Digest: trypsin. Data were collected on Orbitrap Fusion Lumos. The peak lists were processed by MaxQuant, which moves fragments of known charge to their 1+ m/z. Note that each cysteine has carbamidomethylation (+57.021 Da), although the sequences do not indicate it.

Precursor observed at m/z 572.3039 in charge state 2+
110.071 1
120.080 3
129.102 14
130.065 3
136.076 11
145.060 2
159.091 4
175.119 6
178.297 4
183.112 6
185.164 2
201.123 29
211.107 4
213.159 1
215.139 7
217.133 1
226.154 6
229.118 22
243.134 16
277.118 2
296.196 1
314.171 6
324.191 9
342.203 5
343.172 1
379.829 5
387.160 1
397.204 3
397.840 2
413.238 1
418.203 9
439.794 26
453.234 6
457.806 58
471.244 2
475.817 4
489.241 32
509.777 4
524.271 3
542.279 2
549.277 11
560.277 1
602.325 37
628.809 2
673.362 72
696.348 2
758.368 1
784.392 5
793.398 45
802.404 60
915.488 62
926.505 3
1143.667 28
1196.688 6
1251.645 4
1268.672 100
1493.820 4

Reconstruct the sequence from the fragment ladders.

Given a precursor m/z of 572.3039 and a charge of 2+, the neutral mass equals 1142.593 Da.

y series (read from the C-terminus; start 19.018, water plus a proton):
y1 175.119: +156.101 = R
y3 418.203: +243.084 = a gap that could be D + Q, or E + N, or G + W
y4 489.241: +71.038 = A
y5 602.325: +113.084 = L/I
y6 673.362: +71.037 = A
y7 802.404: +129.042 = E
y8 915.488: +113.084 = L/I
Gap between the last y ion and the whole peptide (MH+): 228.11 = a gap that could be D + L/I, or E + V, or M + P

Start at 1.007 (a proton) and follow the b series from the N-terminus:
b2 229.118: +228.111 = a gap that could be D + L/I, or E + V, or M + P
b3 342.203: +113.085 = L/I
b4 471.244: +129.041 = E
b5 542.279: +71.035 = A

What the steps support is [gap 228.111]LEALA[gap 243.084]R; they leave the rest open. I and L are not distinguished.

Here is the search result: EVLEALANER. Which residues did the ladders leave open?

228.111 Da is EV, whose residues add up to 228.111.
243.084 Da is NE, whose residues add up to 243.086.
The peptide's calculated mass is 1142.593 Da.

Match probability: 99%
Interpreted peaks:
m/z 175.119: y1
m/z 185.164: int. VL-CO
m/z 201.123: a2
m/z 211.107: b2-H2O
m/z 213.159: int. VL
m/z 215.139: int. LE-CO
m/z 229.118: b2
m/z 243.134: int. LE
m/z 314.171: int. LEA
m/z 324.191: b3-H2O
m/z 342.203: b3
m/z 413.238: int. VLEA
m/z 418.203: y3
m/z 453.234: b4-H2O
m/z 471.244: b4
m/z 489.241: y4
m/z 524.271: b5-H2O
m/z 542.279: b5
m/z 602.325: y5
m/z 673.362: y6
m/z 784.392: y7-H2O
m/z 802.404: y7
m/z 915.488: y8